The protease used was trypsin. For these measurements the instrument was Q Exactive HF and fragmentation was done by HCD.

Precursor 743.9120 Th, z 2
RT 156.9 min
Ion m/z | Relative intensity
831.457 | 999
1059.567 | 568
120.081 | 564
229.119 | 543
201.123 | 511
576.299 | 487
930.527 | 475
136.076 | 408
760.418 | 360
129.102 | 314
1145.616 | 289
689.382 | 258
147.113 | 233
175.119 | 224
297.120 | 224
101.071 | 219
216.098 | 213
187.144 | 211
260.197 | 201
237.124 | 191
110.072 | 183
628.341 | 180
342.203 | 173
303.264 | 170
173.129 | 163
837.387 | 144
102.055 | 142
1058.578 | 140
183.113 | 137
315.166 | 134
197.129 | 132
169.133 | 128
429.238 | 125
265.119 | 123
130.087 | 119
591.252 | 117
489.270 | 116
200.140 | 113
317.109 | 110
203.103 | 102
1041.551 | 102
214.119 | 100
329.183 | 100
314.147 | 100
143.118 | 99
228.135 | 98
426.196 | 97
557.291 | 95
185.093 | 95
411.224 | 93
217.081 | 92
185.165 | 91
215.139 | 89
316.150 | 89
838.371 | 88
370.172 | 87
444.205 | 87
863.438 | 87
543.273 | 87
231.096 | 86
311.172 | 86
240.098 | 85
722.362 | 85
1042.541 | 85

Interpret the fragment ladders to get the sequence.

Precursor at m/z 743.9120 and 2+, hence neutral mass 1485.809 Da.

y series, read from the C-terminus, beginning at water plus a proton (19.018):
y1 147.113: +128.095 = K
y2 260.197: +113.084 = L/I
y4 489.270: +229.073 = a gap (could be D + N, in either order)
y5 576.299: +87.029 = S
y6 689.382: +113.083 = L/I
y7 760.418: +71.036 = A
y8 831.457: +71.039 = A
y9 930.527: +99.070 = V
y10 1058.578: +128.051 = Q
y11 1145.616: +87.038 = S
From the last y ion to the intact peptide (MH+): 341.20 = an open gap

For the b series, read from the N-terminus and start from a proton (1.007):
b2 229.119: +228.112 = a gap (could be D + L/I, or E + V, or M + P, in either order)
b3 342.203: +113.084 = L/I
b4 429.238: +87.035 = S
b5 557.291: +128.053 = Q

What the steps support is <gap 228.112>LSQVAALS<gap 229.073>LK; they leave the rest open. L is written for L/I.

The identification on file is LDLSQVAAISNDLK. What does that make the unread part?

Gap 228.112 -> LD (228.111)
Gap 229.073 -> ND (229.070)
Total: 1485.804 Da calculated, 1485.809 Da from the precursor.

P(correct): 99%
Fragment assignments: imm. Q at 101.071, y1-H2O at 129.102, y1-NH3 at 130.087, y1 at 147.113, int. QV-CO at 200.140, a2 at 201.123, int. SQ at 216.098, int. QV at 228.135, b2 at 229.119, y2 at 260.197, int. LSQ-H2O at 311.172, int. SQV at 315.166, int. DLS at 316.150, int. SND at 317.109, int. LSQ at 329.183, b3 at 342.203, b4-H2O at 411.224, b4 at 429.238, y4 at 489.270, b5 at 557.291, y5 at 576.299, y6 at 689.382, y7 at 760.418, y8 at 831.457, y9 at 930.527, y10-NH3 at 1041.551, y10 at 1058.578, y11 at 1145.616